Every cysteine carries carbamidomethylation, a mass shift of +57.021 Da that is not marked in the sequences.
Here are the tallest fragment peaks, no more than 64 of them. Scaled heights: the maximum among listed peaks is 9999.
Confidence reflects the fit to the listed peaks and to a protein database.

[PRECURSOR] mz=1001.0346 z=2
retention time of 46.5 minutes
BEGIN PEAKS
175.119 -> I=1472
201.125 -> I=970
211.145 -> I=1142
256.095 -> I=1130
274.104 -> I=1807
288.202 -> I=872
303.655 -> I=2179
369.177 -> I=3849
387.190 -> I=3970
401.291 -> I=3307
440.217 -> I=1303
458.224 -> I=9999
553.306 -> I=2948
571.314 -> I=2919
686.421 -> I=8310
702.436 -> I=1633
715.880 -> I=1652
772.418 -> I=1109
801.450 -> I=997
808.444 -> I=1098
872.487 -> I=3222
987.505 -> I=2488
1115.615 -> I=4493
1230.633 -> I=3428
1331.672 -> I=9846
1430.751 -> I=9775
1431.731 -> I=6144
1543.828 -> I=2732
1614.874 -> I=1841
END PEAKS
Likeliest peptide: DASLAIVTDKDADGLDIIR (high)
Chemical formula: C85H145N23O32 | Monoisotopic mass: 2000.0426 Da | Bond coverage: 14 of 18 | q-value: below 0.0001 | Neutral mass: 2000.055 Da
Ions assigned:
BEGIN PEAKS
175.119 -> I=1472 y1
201.125 -> I=970 int SL
211.145 -> I=1142 none
256.095 -> I=1130 b3-H2O
274.104 -> I=1807 b3
288.202 -> I=872 y2
303.655 -> I=2179 none
369.177 -> I=3849 b4-H2O
387.190 -> I=3970 b4
401.291 -> I=3307 y3
440.217 -> I=1303 b5-H2O
458.224 -> I=9999 b5
553.306 -> I=2948 b6-H2O
571.314 -> I=2919 b6
686.421 -> I=8310 y6
702.436 -> I=1633 none
715.880 -> I=1652 y13(2+)
772.418 -> I=1109 y14(2+)
801.450 -> I=997 y7
808.444 -> I=1098 none
872.487 -> I=3222 y8
987.505 -> I=2488 y9
1115.615 -> I=4493 y10
1230.633 -> I=3428 y11
1331.672 -> I=9846 y12
1430.751 -> I=9775 y13
1431.731 -> I=6144 none
1543.828 -> I=2732 y14
1614.874 -> I=1841 y15
END PEAKS

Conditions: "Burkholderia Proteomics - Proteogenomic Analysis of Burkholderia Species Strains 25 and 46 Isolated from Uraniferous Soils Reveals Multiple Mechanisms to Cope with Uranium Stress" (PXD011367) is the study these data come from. Source species: Burkholderia sp. H5.7(2011). Two Burkholderia strains isolated from uranium-contaminated soil were grown in microcosms with or without uranyl nitrate to study how they cope with uranium stress. Cell proteomes from treated and untreated cultures at day 1, the time of maximum uranium depletion, were compared by label-free shotgun proteomics alongside genome sequencing. Sample details: strain: SRS-46; genome: SAMN08567954; material: cells; treatment: uranyl nitrate; dose: 1000 µM uranium; time: 1 day; medium: 4 M medium with 0.04% yeast extract. For digestion, trypsin was used. The data come from Q Exactive.